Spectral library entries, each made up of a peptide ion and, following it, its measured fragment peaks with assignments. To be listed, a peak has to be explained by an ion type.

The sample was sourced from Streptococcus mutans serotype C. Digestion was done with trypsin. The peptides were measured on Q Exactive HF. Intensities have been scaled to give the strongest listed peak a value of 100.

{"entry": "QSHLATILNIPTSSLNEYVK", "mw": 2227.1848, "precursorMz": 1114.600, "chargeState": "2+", "data": [[1477.7877,29,"y13"],[1364.7002,21,"y12"],[1250.6609,19,"y11"],[1137.5771,100,"y10"],[1074.5947,10,"b10-NH3"],[961.5018,8,"b9-NH3"],[852.4417,8,"y7"],[751.4073,6,"b7"],[733.3933,10,"b7-H2O"],[652.3300,8,"y5"],[638.3267,9,"b6"],[620.3162,8,"b6-H2O"],[537.2761,6,"b5"],[520.2566,6,"b5-NH3"],[466.2388,5,"b4"],[449.2121,7,"b4-NH3"],[353.1563,22,"b3"],[336.1310,8,"b3-NH3"],[335.1436,18,"b3-H2O"]]}
Match probability: 99%